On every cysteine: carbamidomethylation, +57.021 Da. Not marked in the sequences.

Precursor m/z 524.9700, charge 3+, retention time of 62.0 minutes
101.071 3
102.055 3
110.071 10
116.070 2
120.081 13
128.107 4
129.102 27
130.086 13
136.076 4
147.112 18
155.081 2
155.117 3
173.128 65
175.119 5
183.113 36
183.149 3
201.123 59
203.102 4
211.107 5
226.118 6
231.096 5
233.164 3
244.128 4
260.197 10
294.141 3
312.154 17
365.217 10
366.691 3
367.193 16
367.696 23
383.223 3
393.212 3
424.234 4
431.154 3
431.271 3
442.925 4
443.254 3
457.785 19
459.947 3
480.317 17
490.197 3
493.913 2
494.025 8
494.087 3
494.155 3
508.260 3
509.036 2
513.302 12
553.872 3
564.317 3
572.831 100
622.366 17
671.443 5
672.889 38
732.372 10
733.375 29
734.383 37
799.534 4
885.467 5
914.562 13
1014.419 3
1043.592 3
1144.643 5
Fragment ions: {"y1+": 147.112, "y2+": 260.197, "y6+": 671.443, "y7+": 799.534, "y8+": 914.562, "y8++": 457.785, "y9+": 1043.592, "y10+": 1144.643, "y10++": 572.831, "y11++": 622.366, "y12++": 672.889, "b9++": 508.260, "y1-H2O+": 129.102, "y1-NH3+": 130.086, "y9-H2O++": 513.302, "y10-NH3++": 564.317, "b2-H2O+": 211.107, "b3-H2O+": 312.154, "a1+": 102.055, "a2+": 201.123, "TE-CO internal": 203.102, "TE internal": 231.096, "DK internal": 244.128}
Sequence: EVTVTEDKINALIK
Estimated probability: 99%
PTMs: none | Elemental formula: C69H121N17O24 | Calculated mass: 1571.8770 Da | Share of listed intensity explained: 52% | Source protein: Large ribosomal subunit protein P1 (RPLP1, P05386) | Residues: 20-33 | Organism: Homo sapiens | Neutral mass: 1571.888 Da

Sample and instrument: Species of origin: Homo sapiens. The sample: clinical group: acute myeloid leukemia; method: Q Exactive LC-MS/MS. Spectra were acquired by HCD fragmentation.